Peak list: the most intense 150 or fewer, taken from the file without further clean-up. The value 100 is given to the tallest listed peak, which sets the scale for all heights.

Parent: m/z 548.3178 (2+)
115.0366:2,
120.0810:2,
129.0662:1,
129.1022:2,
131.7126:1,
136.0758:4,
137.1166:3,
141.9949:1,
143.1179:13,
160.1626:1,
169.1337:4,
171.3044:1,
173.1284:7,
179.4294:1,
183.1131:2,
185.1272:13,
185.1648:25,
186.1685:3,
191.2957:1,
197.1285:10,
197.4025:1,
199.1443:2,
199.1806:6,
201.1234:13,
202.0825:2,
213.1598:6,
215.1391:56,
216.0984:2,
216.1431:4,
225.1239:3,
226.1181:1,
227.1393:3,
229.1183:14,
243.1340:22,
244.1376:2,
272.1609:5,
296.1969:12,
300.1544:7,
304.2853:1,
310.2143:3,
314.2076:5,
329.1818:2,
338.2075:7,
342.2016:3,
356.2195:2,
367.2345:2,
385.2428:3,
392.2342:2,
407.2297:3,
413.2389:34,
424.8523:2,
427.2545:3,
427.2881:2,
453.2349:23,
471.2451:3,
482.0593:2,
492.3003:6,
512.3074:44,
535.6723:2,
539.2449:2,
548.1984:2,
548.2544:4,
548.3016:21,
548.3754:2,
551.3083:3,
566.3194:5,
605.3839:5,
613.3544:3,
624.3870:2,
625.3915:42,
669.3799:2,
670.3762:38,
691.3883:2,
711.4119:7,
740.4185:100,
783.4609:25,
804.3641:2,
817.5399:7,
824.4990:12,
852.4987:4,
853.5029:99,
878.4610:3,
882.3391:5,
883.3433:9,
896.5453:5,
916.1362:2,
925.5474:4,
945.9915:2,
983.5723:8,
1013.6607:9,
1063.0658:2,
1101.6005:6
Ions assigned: y1+ +R(+10) (185.13), y2+ +D (300.15), y3+ +L (413.24), y4+ +V (512.31), y5+ +L (625.39), y6+ +D (740.42), y7+ +I (853.50), y7++ (427.25), b2+ +EI (243.13), b3+ +I (356.22), b4+ +D (471.25), b2-H2O+ (225.12), b3-H2O+ (338.21), b4-H2O+ (453.23), b5-H2O+ (566.32), a2+ (215.14), internal LV-CO (185.16), internal ID-CO (201.12), internal LV (213.16), internal ID (229.12), internal IID (342.20), internal LV-CO iso1 (186.17), a2+ iso1 (216.14), b2+ iso1 (244.14)
ID: EIIDLVLDR(+10)
Reliability: near certain, 99%
Close rivals: n/a
PTMs: a heavy SILAC label on R9
Elemental formula: C42[13C]6H84N8[15N]4O16
Calculated monoisotopic mass: 1094.6211 Da
Observed mass: 1094.621 Da
Residues the ladder does not order: E1-I2

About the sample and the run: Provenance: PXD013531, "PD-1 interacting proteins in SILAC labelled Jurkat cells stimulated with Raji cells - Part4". Sample from Homo sapiens. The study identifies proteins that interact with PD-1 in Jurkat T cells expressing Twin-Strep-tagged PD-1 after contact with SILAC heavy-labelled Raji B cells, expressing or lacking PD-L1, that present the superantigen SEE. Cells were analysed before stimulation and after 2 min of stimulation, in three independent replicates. Sample conditions: strain: Jurkat T cells with heavy-labelled Raji B cells; material: PD-1-OST affinity-purified complexes from cell lysate; extract: Strep-Tactin affinity purification. Digestion protease: trypsin. Run on Orbitrap Fusion Lumos. Where isotope peaks gave a fragment's charge, it was converted to its singly charged m/z.